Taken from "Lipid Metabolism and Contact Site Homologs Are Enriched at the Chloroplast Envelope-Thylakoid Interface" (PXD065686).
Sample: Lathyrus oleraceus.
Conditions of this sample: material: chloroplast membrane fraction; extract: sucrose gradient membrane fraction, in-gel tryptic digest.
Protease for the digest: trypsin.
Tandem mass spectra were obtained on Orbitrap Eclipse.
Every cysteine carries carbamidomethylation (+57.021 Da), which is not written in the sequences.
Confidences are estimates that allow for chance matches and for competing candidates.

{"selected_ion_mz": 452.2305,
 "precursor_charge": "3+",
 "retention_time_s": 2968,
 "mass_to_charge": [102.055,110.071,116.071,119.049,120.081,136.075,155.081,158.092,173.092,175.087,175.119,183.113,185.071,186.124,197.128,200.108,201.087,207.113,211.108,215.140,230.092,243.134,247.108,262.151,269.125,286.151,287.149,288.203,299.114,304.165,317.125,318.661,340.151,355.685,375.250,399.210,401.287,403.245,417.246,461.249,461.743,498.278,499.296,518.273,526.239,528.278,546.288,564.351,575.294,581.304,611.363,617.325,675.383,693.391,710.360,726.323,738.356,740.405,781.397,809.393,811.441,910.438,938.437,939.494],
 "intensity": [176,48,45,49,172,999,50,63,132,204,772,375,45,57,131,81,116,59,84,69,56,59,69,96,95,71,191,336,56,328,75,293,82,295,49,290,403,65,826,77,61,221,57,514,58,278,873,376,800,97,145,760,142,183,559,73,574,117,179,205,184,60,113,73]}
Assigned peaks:
175.119: y(1)
304.165: y(2)
417.246: y(3)
546.288: y(4)
617.325: y(5)
403.245: b(3)
518.273: b(4)
575.294: b(5)
738.356: b(6)
809.393: b(7)
938.437: b(8)
158.092: y(1)-NH3
286.151: y(2)-H2O
528.278: y(4)-H2O
287.149: b(2)-NH3
375.250: a(3)
710.360: a(6)
781.397: a(7)
910.438: a(8)
173.092: internal AE-CO
201.087: internal AE
215.140: internal EI-CO
243.134: internal EI
102.055: Imm-E
120.081: Imm-F
136.075: Imm-Y
Likeliest peptide: FRVN(+0.98)GYAEIER
Estimated confidence: 99%
Mods: deamidation on N4
Calculated mass: 1353.6677 Da
Explained intensity: 63%
Bond coverage: 8 of 10
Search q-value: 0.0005
Protein: ATP synthase subunit b, chloroplastic (atpF, P08214)
Taxon: Pisum sativum
Measured neutral mass: 1353.670 Da
Residues whose order the peaks leave open: F1-V3